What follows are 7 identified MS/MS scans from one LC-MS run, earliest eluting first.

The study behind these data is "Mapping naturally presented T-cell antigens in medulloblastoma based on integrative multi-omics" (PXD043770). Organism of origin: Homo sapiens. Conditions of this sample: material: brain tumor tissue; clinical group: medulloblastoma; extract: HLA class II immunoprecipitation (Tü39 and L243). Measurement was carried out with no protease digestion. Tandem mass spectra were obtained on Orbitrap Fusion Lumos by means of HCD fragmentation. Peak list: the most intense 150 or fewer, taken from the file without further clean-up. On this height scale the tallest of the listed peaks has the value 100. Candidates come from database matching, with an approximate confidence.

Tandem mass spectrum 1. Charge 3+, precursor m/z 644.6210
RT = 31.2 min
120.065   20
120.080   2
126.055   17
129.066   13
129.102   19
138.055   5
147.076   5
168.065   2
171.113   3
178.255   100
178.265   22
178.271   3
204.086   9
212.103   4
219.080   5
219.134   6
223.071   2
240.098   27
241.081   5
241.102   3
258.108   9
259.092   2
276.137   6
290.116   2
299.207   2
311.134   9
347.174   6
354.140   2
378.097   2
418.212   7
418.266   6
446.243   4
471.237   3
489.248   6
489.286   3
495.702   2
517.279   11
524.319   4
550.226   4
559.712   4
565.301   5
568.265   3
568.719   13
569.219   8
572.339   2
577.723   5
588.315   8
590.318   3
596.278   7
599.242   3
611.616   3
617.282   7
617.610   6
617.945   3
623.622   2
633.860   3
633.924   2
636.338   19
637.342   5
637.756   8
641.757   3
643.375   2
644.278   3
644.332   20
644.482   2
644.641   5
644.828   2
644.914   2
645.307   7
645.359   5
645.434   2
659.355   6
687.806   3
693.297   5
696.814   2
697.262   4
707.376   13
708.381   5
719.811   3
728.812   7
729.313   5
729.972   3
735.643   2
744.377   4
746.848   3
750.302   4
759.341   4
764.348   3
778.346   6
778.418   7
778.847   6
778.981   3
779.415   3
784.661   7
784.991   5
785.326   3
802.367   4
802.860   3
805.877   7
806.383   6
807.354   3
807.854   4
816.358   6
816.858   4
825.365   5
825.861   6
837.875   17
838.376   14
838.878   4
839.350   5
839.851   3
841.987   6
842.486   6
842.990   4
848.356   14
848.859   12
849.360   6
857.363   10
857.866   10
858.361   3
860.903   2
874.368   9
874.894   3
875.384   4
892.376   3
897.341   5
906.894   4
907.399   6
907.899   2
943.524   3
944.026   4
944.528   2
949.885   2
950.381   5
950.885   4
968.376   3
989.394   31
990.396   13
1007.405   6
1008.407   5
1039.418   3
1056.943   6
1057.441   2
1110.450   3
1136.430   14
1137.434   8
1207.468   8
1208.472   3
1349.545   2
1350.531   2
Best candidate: EQAERYDDM[+15.9949]ASAMKAVT
Posterior probability: 0.98
Mods: oxidation on M9; Theoretical neutral mass: 1930.8401 Da; Precursor error: +0.6 ppm; Bond coverage: 8 of 16; Organism: Homo sapiens; Residues whose order the peaks leave open: E1-Q2, A3-D7, S11-M13, K14-A15
What each peak is: 120.07 -> y1; 219.13 -> y2; 418.27 -> y4; 707.38 -> y7; 778.42 -> y8; 837.88 -> y15(2+); 258.11 -> b2; 892.38 -> b7; 1007.41 -> b8; 577.72 -> b9(2+); 857.36 -> b15(2+); 906.89 -> b16(2+); 805.88 -> y15-CH4SO(2+); 240.10 -> b2-H2O; 241.08 -> b2-NH3; 311.13 -> b3-H2O; 596.28 -> b5-H2O; 759.34 -> b6-H2O; 874.37 -> b7-H2O; 989.39 -> b8-H2O; 1136.43 -> b9-H2O; 568.72 -> b9-H2O(2+); 1207.47 -> b10-H2O; 848.36 -> b15-H2O(2+); 290.12 -> SAM internal; 299.21 -> KAV internal; 378.10 -> DDM[+15.9949] internal; 418.21 -> SAMK internal; 550.23 -> RYDD internal; 241.10 -> b2-H2O+i; 569.22 -> b9-H2O(2+)+i; 708.38 -> y7+i; 779.42 -> y8+i; 806.38 -> y15-CH4SO(2+)+i; 838.38 -> y15(2+)+i; 838.88 -> y15(2+)+2i; 848.86 -> b15-H2O(2+)+i; 849.36 -> b15-H2O(2+)+2i; 857.87 -> b15(2+)+i; 858.36 -> b15(2+)+2i; 907.40 -> b16(2+)+i; 907.90 -> b16(2+)+2i; 990.40 -> b8-H2O+i; 1008.41 -> b8+i; 1137.43 -> b9-H2O+i; 1208.47 -> b10-H2O+i

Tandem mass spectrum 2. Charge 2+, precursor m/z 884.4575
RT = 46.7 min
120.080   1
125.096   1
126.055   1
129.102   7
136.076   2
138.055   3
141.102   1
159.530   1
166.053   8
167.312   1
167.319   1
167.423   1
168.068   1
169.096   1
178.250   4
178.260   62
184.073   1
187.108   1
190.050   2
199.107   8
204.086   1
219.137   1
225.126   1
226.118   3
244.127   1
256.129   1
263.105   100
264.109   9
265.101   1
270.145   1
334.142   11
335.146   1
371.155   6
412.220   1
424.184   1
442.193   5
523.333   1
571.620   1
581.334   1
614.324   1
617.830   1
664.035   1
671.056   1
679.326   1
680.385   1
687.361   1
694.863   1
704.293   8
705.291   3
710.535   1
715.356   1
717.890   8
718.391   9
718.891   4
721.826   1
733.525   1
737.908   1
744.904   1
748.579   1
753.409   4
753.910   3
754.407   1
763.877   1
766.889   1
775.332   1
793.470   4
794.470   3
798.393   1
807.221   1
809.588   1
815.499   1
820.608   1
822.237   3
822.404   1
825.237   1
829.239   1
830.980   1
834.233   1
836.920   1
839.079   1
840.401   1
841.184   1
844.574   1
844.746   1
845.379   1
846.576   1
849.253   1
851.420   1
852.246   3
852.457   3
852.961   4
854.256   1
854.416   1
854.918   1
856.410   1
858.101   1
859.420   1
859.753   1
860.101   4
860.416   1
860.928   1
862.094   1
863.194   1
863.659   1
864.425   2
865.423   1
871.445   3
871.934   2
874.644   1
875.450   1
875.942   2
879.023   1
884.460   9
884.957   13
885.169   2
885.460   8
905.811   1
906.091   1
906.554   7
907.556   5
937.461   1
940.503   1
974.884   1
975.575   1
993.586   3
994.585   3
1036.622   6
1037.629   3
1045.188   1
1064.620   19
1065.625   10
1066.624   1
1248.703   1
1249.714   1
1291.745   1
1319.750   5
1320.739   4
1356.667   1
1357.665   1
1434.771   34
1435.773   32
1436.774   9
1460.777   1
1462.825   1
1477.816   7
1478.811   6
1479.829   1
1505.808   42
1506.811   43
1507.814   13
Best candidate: [-17.0265]-QGGAKRVIISAPSADAPM[+15.9949]
Posterior probability: 0.99
Mods: cyclisation to pyroglutamate on the N-terminus and oxidation on M18; Theoretical neutral mass: 1766.8985 Da; Precursor error: +1.1 ppm; Bond coverage: 10 of 17; Organism: Homo sapiens; Residues whose order the peaks leave open: Q1-V7, P12-S13
What each peak is: 166.05 -> y1; 263.11 -> y2; 334.14 -> y3; 704.29 -> y7; 775.33 -> y8; 680.39 -> b7; 793.47 -> b8; 906.55 -> b9; 993.59 -> b10; 1064.62 -> b11; 1248.70 -> b13; 1319.75 -> b14; 1434.77 -> b15; 717.89 -> b15(2+); 1505.81 -> b16; 753.41 -> b16(2+); 199.11 -> y2-CH4SO; 270.15 -> y3-CH4SO; 975.58 -> b10-H2O; 1036.62 -> a11; 1291.75 -> a14; 1477.82 -> a16; 852.46 -> precursor-CH4SO(2+); 875.45 -> precursor-H2O(2+); 875.94 -> precursor-NH3(2+); 884.46 -> precursor(2+); 141.10 -> AP-CO internal; 169.10 -> AP internal; 256.13 -> SAP internal; 371.16 -> PSAD internal; 442.19 -> PSADA internal; 264.11 -> y2+i; 335.15 -> y3+i; 705.29 -> y7+i; 718.39 -> b15(2+)+i; 718.89 -> b15(2+)+2i; 753.91 -> b16(2+)+i; 754.41 -> b16(2+)+2i; 794.47 -> b8+i; 852.96 -> precursor-CH4SO(2+)+i; 884.96 -> precursor(2+)+i; 885.46 -> precursor(2+)+2i; 907.56 -> b9+i; 994.59 -> b10+i; 1037.63 -> a11+i; 1065.63 -> b11+i; 1066.62 -> b11+2i; 1249.71 -> b13+i; 1435.77 -> b15+i; 1436.77 -> b15+2i; 1478.81 -> a16+i; 1506.81 -> b16+i; 1507.81 -> b16+2i

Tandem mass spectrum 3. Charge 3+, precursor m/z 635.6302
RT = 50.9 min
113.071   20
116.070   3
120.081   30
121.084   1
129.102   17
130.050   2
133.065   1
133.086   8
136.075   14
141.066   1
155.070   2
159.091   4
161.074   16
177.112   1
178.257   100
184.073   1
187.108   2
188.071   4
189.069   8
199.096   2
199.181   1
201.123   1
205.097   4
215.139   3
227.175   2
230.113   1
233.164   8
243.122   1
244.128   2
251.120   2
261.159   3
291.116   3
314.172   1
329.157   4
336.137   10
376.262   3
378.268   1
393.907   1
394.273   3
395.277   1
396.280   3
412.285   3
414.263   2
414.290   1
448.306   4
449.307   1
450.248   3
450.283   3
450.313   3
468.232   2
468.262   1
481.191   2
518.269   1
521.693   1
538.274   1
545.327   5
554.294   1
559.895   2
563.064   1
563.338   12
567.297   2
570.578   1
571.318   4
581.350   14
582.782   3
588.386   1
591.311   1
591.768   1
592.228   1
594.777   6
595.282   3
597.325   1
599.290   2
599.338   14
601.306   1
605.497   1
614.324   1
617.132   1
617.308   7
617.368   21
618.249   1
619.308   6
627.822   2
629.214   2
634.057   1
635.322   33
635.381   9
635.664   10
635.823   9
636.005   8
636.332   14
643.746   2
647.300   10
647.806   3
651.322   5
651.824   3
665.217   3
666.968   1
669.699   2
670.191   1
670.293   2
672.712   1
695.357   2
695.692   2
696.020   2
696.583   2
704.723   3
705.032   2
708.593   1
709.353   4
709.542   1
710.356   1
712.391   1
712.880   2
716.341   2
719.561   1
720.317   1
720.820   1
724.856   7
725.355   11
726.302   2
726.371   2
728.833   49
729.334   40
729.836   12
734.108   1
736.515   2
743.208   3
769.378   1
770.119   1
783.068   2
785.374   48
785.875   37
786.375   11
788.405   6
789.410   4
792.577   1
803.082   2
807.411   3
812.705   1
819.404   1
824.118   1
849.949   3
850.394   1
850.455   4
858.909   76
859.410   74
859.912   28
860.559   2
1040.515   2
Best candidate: GMFLYEYARRHPDYS
Posterior probability: 0.90
Mods: none; Theoretical neutral mass: 1903.8676 Da; Precursor error: +0.6 ppm; Bond coverage: 7 of 14; Organism: Homo sapiens; Residues whose order the peaks leave open: G1-M2, Y7-R10, P12-S15
What each peak is: 481.19 -> y4; 618.25 -> y5; 582.78 -> y9(2+); 647.30 -> y10(2+); 728.83 -> y11(2+); 785.37 -> y12(2+); 858.91 -> y13(2+); 189.07 -> b2; 336.14 -> b3; 720.32 -> y11-NH3(2+); 850.39 -> y13-NH3(2+); 161.07 -> a2; 120.08 -> F immonium; 136.08 -> Y immonium; 121.08 -> F immonium+i; 647.81 -> y10(2+)+i; 720.82 -> y11-NH3(2+)+i; 729.33 -> y11(2+)+i; 729.84 -> y11(2+)+2i; 785.88 -> y12(2+)+i; 786.38 -> y12(2+)+2i; 859.41 -> y13(2+)+i; 859.91 -> y13(2+)+2i

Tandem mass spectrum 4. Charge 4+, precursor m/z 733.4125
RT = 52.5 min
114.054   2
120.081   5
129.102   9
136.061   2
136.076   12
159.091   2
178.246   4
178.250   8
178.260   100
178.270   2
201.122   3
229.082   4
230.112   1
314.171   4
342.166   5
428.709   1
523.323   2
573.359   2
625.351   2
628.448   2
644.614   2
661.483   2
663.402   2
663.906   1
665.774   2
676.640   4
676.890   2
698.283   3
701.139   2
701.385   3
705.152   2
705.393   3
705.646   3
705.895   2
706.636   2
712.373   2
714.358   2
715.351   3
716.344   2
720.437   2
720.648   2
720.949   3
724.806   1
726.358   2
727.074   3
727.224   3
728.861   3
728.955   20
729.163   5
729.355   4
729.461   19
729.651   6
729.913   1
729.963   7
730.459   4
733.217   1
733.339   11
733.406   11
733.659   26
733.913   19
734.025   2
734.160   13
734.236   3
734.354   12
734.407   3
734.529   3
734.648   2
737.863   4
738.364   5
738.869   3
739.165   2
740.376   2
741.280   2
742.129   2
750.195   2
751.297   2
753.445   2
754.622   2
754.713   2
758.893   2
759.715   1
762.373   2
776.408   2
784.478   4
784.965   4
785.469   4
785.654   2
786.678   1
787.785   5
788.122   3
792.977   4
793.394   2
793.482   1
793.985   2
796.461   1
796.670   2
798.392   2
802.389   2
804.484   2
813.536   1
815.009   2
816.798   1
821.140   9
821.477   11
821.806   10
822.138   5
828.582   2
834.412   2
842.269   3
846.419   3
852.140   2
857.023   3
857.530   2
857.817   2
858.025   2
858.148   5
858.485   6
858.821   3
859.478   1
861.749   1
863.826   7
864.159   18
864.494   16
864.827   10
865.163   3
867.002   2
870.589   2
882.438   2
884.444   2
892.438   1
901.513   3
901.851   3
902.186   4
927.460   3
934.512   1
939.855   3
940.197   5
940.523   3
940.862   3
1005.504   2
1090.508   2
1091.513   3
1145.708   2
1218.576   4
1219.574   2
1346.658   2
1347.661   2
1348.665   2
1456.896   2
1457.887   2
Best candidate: [+42.0106]-ADIQTERAYQKQPTIFQNKKRVLL
Posterior probability: 0.99
Mods: acetylation on the N-terminus; Theoretical neutral mass: 2929.6138 Da; Precursor error: +2.4 ppm; Bond coverage: 13 of 23; Organism: Homo sapiens; Residues whose order the peaks leave open: T5-R7, P13-I15, F16-Q17, N18-K19, K20-L24
What each peak is: 628.45 -> y5; 870.59 -> y7; 1145.71 -> y9; 573.36 -> y9(2+); 1456.90 -> y12; 728.96 -> y12(2+); 792.98 -> y13(2+); 857.02 -> y14(2+); 821.14 -> y20(3+); 863.83 -> y21(3+); 901.51 -> y22(3+); 939.86 -> y23(3+); 114.05 -> b1; 229.08 -> b2; 342.17 -> b3; 428.71 -> b7(2+); 927.46 -> b8; 1090.51 -> b9; 1218.58 -> b10; 1346.66 -> b11; 737.86 -> b12(2+); 720.44 -> y12-NH3(2+); 784.48 -> y13-NH3(2+); 728.86 -> b12-H2O(2+); 729.36 -> b12-NH3(2+); 884.44 -> b15-H2O(2+); 314.17 -> a3; 729.16 -> precursor-NH3(4+); 733.41 -> precursor(4+); 120.08 -> F immonium; 136.08 -> Y immonium; 729.46 -> y12(2+)+i; 729.96 -> y12(2+)+2i; 730.46 -> y12(2+)+3i; 733.66 -> precursor(4+)+i; 733.91 -> precursor(4+)+2i; 734.16 -> precursor(4+)+3i; 738.36 -> b12(2+)+i; 738.87 -> b12(2+)+2i; 793.48 -> y13(2+)+i; 793.99 -> y13(2+)+2i; 821.48 -> y20(3+)+i; 821.81 -> y20(3+)+2i; 822.14 -> y20(3+)+3i; 857.53 -> y14(2+)+i; 858.03 -> y14(2+)+2i; 864.16 -> y21(3+)+i; 864.49 -> y21(3+)+2i; 864.83 -> y21(3+)+3i; 901.85 -> y22(3+)+i; 902.19 -> y22(3+)+2i; 940.20 -> y23(3+)+i; 1091.51 -> b9+i; 1219.57 -> b10+i; 1347.66 -> b11+i; 1348.67 -> b11+2i; 1457.89 -> y12+i

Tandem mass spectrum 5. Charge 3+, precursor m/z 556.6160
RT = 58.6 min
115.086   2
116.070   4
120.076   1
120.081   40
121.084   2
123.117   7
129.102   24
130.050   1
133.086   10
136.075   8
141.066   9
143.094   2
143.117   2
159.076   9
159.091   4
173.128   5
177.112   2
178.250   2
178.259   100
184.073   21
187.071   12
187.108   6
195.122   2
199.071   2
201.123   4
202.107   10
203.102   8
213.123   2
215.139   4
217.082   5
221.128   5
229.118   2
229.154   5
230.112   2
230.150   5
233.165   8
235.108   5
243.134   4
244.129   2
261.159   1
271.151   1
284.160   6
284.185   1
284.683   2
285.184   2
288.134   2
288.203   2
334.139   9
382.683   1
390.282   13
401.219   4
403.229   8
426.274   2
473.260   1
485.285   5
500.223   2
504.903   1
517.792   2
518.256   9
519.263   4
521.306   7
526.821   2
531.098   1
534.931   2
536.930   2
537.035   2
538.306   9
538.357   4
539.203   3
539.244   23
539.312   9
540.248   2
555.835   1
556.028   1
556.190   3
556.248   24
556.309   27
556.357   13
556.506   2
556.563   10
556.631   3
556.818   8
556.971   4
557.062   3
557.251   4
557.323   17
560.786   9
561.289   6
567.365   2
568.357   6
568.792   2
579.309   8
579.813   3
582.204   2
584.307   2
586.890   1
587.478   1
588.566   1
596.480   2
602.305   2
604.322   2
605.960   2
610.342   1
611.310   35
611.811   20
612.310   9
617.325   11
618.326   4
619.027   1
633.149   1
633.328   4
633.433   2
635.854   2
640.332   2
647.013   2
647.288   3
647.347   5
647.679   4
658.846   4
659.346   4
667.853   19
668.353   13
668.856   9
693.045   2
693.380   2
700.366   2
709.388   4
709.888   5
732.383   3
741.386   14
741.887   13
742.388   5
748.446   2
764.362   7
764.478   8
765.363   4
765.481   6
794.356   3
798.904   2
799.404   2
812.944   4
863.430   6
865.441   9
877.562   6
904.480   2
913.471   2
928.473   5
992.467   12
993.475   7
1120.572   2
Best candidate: ADFLTKEVM[+15.9949]VDDRL
Posterior probability: 0.99
Mods: oxidation on M9; Theoretical neutral mass: 1666.8236 Da; Precursor error: +1.5 ppm; Bond coverage: 12 of 13; Organism: Homo sapiens; Residues whose order the peaks leave open: R13-L14
What each peak is: 288.20 -> y2; 403.23 -> y3; 518.26 -> y4; 617.33 -> y5; 764.36 -> y6; 382.68 -> y6(2+); 863.43 -> y7; 992.47 -> y8; 1120.57 -> y9; 560.79 -> y9(2+); 611.31 -> y10(2+); 667.85 -> y11(2+); 741.39 -> y12(2+); 798.90 -> y13(2+); 187.07 -> b2; 334.14 -> b3; 904.48 -> b8; 700.37 -> y6-CH4SO; 928.47 -> y8-CH4SO; 579.31 -> y10-CH4SO(2+); 602.31 -> y10-H2O(2+); 635.85 -> y11-CH4SO(2+); 658.85 -> y11-H2O(2+); 709.39 -> y12-CH4SO(2+); 732.38 -> y12-H2O(2+); 159.08 -> a2; 120.08 -> F immonium; 121.08 -> F immonium+i; 519.26 -> y4+i; 561.29 -> y9(2+)+i; 579.81 -> y10-CH4SO(2+)+i; 611.81 -> y10(2+)+i; 612.31 -> y10(2+)+2i; 618.33 -> y5+i; 659.35 -> y11-H2O(2+)+i; 668.35 -> y11(2+)+i; 668.86 -> y11(2+)+2i; 709.89 -> y12-CH4SO(2+)+i; 741.89 -> y12(2+)+i; 742.39 -> y12(2+)+2i; 765.36 -> y6+i; 799.40 -> y13(2+)+i; 993.48 -> y8+i

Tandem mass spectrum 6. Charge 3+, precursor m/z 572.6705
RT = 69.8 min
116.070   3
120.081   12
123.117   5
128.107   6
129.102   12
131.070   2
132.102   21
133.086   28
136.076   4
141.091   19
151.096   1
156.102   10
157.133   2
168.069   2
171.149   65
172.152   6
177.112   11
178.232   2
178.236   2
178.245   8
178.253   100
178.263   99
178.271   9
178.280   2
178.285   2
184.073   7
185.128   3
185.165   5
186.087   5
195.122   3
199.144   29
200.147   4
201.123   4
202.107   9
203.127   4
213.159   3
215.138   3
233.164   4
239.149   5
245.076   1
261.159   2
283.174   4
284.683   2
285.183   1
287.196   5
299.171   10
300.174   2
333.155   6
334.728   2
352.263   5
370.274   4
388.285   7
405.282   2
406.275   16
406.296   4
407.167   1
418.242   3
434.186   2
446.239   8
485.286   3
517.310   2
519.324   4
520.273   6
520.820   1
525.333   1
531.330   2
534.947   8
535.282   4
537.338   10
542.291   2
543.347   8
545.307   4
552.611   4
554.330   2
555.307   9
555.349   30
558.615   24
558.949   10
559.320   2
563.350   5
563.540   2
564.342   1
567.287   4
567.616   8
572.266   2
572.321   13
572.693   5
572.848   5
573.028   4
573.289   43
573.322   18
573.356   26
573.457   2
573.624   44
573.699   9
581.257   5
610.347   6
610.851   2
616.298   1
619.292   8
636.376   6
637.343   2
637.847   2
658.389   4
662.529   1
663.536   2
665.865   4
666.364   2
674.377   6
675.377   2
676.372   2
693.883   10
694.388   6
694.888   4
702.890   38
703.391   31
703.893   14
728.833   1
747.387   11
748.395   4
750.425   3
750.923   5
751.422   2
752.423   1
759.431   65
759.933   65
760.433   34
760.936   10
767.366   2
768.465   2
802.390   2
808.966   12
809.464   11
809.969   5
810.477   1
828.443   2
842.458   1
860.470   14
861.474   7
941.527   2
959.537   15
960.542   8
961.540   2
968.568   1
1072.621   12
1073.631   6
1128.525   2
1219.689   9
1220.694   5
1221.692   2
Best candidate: VVLGQFLVLKKDEDL
Posterior probability: 0.99
Mods: none; Theoretical neutral mass: 1714.9869 Da; Precursor error: +1.6 ppm; Bond coverage: 11 of 14; Organism: Homo sapiens; Residues whose order the peaks leave open: K11-D14
What each peak is: 132.10 -> y1; 619.29 -> y5; 747.39 -> y6; 860.47 -> y7; 959.54 -> y8; 1072.62 -> y9; 1219.69 -> y10; 610.35 -> y10(2+); 674.38 -> y11(2+); 702.89 -> y12(2+); 759.43 -> y13(2+); 808.97 -> y14(2+); 199.14 -> b2; 842.46 -> y7-H2O; 941.53 -> y8-H2O; 665.87 -> y11-NH3(2+); 693.88 -> y12-H2O(2+); 750.43 -> y13-H2O(2+); 750.92 -> y13-NH3(2+); 171.15 -> a2; 299.17 -> LGQ internal; 333.16 -> GQF internal; 446.24 -> LGQF internal; 120.08 -> F immonium; 172.15 -> a2+i; 200.15 -> b2+i; 300.17 -> LGQ internal+i; 610.85 -> y10(2+)+i; 666.36 -> y11-NH3(2+)+i; 694.39 -> y12-H2O(2+)+i; 694.89 -> y12-H2O(2+)+2i; 703.39 -> y12(2+)+i; 703.89 -> y12(2+)+2i; 748.40 -> y6+i; 751.42 -> y13-NH3(2+)+i; 759.93 -> y13(2+)+i; 760.43 -> y13(2+)+2i; 760.94 -> y13(2+)+3i; 809.46 -> y14(2+)+i; 809.97 -> y14(2+)+2i; 810.48 -> y14(2+)+3i; 861.47 -> y7+i; 960.54 -> y8+i; 961.54 -> y8+2i; 1073.63 -> y9+i; 1220.69 -> y10+i; 1221.69 -> y10+2i

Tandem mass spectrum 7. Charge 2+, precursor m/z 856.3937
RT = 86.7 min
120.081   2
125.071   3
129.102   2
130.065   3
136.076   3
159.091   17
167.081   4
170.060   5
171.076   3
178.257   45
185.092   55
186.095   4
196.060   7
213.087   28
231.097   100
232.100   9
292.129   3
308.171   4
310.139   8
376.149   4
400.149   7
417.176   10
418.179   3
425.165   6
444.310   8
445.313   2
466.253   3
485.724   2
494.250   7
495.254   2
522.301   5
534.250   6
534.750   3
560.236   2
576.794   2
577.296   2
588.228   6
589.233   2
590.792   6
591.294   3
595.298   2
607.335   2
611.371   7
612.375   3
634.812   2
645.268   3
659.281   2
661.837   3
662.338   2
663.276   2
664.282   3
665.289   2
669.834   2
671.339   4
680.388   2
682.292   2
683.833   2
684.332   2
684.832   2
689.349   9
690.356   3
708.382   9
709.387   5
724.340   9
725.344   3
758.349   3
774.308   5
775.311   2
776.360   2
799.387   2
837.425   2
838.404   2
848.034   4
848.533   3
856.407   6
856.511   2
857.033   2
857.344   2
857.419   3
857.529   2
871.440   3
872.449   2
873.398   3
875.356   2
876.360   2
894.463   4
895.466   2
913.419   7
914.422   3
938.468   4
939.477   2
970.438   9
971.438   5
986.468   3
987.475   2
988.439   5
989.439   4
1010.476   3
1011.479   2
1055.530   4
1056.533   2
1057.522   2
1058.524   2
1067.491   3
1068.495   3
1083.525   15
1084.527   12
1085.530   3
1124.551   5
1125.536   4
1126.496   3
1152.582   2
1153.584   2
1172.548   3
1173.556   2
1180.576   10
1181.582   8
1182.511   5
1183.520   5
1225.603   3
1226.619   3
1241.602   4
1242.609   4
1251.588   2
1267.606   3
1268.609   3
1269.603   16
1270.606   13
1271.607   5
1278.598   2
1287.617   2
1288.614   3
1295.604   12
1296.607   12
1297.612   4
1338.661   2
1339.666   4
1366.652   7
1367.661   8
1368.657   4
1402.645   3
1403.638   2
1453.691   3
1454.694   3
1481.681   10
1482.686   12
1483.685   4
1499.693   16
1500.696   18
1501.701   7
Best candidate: DPPDYWTIHGLWPD
Posterior probability: 0.99
Mods: none; Theoretical neutral mass: 1710.7678 Da; Precursor error: +2.9 ppm; Bond coverage: 10 of 13; Organism: Homo sapiens; Residues whose order the peaks leave open: D1-P2, H9-G10, P13-D14
What each peak is: 231.10 -> y2; 417.18 -> y3; 724.34 -> y6; 837.43 -> y7; 938.47 -> y8; 1124.55 -> y9; 1287.62 -> y10; 1402.65 -> y11; 1499.69 -> y12; 213.09 -> b2; 310.14 -> b3; 425.17 -> b4; 588.23 -> b5; 774.31 -> b6; 875.36 -> b7; 988.44 -> b8; 1182.51 -> b10; 1295.60 -> b11; 1481.68 -> b12; 1269.60 -> y10-H2O; 292.13 -> b3-H2O; 185.09 -> a2; 560.24 -> a5; 1267.61 -> a11; 1453.69 -> a12; 308.17 -> IHG internal; 376.15 -> PDY internal; 494.25 -> HGLW internal; 659.28 -> PPDYW internal; 663.28 -> PDYWT internal; 776.36 -> PDYWTI internal; 136.08 -> Y immonium; 159.09 -> W immonium; 186.10 -> a2+i; 232.10 -> y2+i; 418.18 -> y3+i; 495.25 -> HGLW internal+i; 589.23 -> b5+i; 725.34 -> y6+i; 775.31 -> b6+i; 876.36 -> b7+i; 939.48 -> y8+i; 989.44 -> b8+i; 1183.52 -> b10+i; 1268.61 -> a11+i; 1270.61 -> y10-H2O+i; 1271.61 -> y10-H2O+2i; 1288.61 -> y10+i; 1296.61 -> b11+i; 1297.61 -> b11+2i; 1403.64 -> y11+i; 1454.69 -> a12+i; 1482.69 -> b12+i; 1483.69 -> b12+2i; 1500.70 -> y12+i; 1501.70 -> y12+2i